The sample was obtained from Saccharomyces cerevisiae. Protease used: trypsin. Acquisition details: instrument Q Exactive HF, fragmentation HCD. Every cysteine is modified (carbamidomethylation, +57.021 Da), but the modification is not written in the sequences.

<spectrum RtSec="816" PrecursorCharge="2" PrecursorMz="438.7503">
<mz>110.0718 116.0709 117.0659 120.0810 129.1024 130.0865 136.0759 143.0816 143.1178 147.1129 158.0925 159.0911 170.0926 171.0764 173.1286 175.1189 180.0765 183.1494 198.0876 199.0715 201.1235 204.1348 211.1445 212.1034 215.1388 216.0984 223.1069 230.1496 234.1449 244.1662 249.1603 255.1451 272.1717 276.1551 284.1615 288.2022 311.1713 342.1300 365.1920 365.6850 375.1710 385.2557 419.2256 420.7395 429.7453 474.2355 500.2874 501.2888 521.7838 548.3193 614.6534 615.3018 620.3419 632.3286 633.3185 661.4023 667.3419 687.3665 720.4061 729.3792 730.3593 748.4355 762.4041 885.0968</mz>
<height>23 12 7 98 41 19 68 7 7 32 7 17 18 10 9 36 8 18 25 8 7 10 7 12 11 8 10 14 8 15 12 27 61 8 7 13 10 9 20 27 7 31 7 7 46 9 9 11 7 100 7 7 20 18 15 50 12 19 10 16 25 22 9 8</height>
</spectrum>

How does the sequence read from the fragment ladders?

Taking the precursor at m/z 438.7503 with its charge of 2+, we get a neutral mass of 875.486 Da.

Here is the y series, read from the C-terminus and starting from water plus a proton (19.018):
y1 175.1189: +156.1011 = R
y2 272.1717: +97.0528 = P
y3 385.2557: +113.0840 = L/I
y4 548.3193: +163.0636 = Y
y5 661.4023: +113.0830 = L/I
y6 748.4355: +87.0332 = S
Final y -> MH+: 128.06 = Q

QSIYIPR matches; calculated mass 875.487 Da. The mass differences alone cannot distinguish L from I.

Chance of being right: 99%
Matched peaks: 136.08 Imm-Y; 158.09 y1-NH3; 173.13 internal-SI-CO; 175.12 y1; 183.15 internal-IP-CO; 198.09 b2-H2O; 199.07 b2-NH3; 201.12 internal-SI; 211.14 internal-IP; 216.10 b2; 255.15 y2-NH3; 272.17 y2; 311.17 b3-H2O; 385.26 y3; 429.75 precursor-H2O²⁺; 474.24 b4-H2O; 548.32 y4; 661.40 y5; 748.44 y6